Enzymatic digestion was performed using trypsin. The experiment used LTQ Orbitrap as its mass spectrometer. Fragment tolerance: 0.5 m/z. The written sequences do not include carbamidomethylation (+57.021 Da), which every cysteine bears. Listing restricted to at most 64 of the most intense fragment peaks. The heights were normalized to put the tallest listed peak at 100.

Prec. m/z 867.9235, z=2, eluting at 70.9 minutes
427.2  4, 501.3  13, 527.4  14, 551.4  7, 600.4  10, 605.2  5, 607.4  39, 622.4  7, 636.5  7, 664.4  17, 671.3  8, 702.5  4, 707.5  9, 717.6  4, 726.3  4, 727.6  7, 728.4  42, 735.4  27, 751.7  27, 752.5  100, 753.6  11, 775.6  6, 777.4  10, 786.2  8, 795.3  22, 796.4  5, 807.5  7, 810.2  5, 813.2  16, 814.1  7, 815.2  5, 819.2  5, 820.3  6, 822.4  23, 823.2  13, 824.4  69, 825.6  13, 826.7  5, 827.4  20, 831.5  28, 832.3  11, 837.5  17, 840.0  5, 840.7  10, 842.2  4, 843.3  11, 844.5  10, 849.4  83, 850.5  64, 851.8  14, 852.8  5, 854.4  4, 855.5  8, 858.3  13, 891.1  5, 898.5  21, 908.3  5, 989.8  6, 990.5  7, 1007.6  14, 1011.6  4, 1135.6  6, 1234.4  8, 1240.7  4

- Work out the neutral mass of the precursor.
  Neutral mass = 2 × (m/z − 1.00728) = 1733.832 Da.

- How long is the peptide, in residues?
  The peptide is 15 residues long.

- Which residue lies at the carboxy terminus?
  Residue: arginine (R).

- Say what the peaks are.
  501.3 y3 | 600.4 y4 | 671.3 y5 | 728.4 y6 | 827.4 y7 | 898.5 y8 | 1011.6 y9 | 1240.7 y11 | 837.5 b7 | 1007.6 b9 | 1135.6 b11 | 707.5 b6-NH3 | 990.5 b9-NH3

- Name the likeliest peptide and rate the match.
  LAYFNDIAVGAVCCR[+6.0201] (confidence 0.99)

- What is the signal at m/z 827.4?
  The ion y7 accounts for m/z 827.4: the last 7 residues (VGAVCCR), charge 1+.

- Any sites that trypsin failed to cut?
  Zero.

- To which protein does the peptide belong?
  N-alpha-acetyltransferase 50 (Naa50, Q6PGB6), residues 48 to 62.